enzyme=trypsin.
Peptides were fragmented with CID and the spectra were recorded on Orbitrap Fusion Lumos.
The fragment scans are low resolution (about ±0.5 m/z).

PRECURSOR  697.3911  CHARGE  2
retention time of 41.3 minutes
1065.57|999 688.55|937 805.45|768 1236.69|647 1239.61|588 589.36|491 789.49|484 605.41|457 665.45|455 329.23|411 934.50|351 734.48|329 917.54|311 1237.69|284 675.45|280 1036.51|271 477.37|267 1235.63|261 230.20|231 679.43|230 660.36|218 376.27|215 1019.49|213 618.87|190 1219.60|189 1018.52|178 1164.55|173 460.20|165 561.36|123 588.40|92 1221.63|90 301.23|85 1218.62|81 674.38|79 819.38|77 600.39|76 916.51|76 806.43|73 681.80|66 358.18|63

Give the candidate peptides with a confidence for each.
(tmt)-VMEAEQTK(tmt) (0.99)

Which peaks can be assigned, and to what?
301.23  a1
329.23  b1
358.18  y1-18
376.27  y1
460.20  b2
477.37  y2
561.36  a3
588.40  y3-17
589.36  b3
605.41  y3
660.36  b4
688.55  prec-18^2
734.48  y4
789.49  b5
805.45  y5
806.43  y5 isotope
916.51  y6-18
917.54  b6
934.50  y6
1018.52  b7
1065.57  y7

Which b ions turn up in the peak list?
b1, b2, b3, b4, b5, b6 and b7.

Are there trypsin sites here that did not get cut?
No missed cleavages.

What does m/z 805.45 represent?
At m/z 805.45 the ion is y5, which denotes the last 5 residues (AEQTK), charge 1+.

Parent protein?
SH3 domain-binding protein 5 (SH3BP5, O60239), residues 166 to 173.